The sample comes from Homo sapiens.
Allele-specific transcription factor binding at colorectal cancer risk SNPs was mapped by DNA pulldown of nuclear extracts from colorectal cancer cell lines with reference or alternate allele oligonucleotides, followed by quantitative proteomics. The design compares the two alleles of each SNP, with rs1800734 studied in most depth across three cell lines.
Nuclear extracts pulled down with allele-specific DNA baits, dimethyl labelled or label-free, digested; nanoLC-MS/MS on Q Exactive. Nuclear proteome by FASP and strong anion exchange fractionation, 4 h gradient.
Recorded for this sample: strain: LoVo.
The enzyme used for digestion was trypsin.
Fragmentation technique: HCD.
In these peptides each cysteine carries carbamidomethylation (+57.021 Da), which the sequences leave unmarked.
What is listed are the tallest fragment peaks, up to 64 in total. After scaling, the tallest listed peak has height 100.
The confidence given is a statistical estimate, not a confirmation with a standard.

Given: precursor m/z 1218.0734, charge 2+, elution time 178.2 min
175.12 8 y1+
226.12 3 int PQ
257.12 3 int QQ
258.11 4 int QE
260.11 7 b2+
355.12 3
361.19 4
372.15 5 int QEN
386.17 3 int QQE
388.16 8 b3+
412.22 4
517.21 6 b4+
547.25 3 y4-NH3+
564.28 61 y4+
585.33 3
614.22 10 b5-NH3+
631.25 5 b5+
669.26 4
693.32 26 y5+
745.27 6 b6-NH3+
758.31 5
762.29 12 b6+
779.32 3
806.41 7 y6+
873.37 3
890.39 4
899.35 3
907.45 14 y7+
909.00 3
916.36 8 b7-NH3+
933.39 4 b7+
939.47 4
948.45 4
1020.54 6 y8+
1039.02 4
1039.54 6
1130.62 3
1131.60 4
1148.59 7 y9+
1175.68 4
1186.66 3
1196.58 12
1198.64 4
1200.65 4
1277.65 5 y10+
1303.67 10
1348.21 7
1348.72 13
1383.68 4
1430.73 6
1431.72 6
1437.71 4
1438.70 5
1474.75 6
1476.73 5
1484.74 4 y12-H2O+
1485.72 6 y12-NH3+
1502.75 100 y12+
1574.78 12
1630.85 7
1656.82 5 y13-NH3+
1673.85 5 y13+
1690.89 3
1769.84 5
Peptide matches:
* MQQENMK(carb)PQEQLTLEPYER [very strong]
Mods: carbamylation on K7; Monoisotopic mass: 2434.1257 Da; Precursor mass error: +2.7 ppm; Intensity explained: 65%; From protein: rRNA 2'-O-methyltransferase fibrillarin (FBL, P22087); Precursor neutral mass: 2434.132 Da; Stretches of unproven order: M1-Q2, P8-Q9, P16-E18